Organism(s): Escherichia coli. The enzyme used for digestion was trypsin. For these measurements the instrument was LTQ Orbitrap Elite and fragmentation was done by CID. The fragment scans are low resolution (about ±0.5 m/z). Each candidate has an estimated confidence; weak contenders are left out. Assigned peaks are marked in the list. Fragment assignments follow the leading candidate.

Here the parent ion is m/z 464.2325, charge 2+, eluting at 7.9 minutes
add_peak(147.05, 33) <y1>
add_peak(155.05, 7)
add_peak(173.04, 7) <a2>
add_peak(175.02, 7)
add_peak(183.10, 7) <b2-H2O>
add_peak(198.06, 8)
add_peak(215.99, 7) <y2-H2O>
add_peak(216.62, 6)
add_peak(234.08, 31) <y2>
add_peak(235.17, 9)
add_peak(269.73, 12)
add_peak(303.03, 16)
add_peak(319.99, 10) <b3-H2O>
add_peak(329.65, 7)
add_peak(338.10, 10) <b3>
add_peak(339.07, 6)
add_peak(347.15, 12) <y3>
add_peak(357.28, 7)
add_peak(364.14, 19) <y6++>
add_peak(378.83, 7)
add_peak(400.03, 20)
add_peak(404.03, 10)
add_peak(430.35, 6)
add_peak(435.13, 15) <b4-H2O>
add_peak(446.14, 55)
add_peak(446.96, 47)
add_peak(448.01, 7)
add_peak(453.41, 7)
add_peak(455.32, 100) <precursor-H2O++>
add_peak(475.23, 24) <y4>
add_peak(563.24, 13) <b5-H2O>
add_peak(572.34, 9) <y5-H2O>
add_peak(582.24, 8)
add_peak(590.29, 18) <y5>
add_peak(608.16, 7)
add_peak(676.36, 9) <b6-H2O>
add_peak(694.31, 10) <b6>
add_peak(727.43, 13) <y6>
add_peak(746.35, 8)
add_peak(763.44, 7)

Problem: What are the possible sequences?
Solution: EAHDQISK
Probability: 99%

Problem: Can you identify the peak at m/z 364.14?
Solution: The ion observed at m/z 364.14 is y6++. It represents the last 6 residues (HDQISK), charge 2+.

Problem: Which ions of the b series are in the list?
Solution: b3 and b6.

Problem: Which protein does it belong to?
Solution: Uncharacterized protein YddB (yddB, P31827), residues 571 to 578.